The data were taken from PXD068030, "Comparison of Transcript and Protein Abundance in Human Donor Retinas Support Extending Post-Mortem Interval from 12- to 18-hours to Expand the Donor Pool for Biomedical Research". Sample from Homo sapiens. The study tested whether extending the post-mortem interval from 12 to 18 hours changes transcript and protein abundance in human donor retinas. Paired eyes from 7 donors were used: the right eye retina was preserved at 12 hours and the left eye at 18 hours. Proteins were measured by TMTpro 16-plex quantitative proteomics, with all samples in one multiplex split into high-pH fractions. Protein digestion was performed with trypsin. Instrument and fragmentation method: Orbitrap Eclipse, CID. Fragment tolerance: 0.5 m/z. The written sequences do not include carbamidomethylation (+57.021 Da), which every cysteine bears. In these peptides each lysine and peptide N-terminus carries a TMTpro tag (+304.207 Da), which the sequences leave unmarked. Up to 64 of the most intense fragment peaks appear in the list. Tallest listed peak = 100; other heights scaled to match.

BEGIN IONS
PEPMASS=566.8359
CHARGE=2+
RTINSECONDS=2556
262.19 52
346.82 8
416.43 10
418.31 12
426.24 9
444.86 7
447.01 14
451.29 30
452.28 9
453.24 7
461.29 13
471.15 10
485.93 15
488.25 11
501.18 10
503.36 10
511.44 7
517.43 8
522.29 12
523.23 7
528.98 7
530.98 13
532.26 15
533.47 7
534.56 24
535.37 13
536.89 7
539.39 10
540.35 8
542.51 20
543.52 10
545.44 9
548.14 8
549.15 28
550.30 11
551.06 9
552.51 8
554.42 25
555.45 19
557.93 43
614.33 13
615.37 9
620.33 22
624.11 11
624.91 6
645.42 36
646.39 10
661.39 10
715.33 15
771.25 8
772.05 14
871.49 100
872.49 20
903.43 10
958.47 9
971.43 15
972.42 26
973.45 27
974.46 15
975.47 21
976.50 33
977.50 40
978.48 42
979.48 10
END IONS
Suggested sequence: INLPESR
Reliability: 0.85
Not ruled out: none found
Formula: C43[13C]7H86N12[15N]2O15; Monoisotopic mass: 1131.6573 Da; Mass error: -0.0 ppm; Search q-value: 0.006
Interpreted peaks:
262.19,y2
418.31,b1
471.15,y4-17
488.25,y4
532.26,b2
557.93,precursor-18(2+)
645.42,b3
646.39,b3+i
715.33,y6
871.49,b5
872.49,b5+i
958.47,b6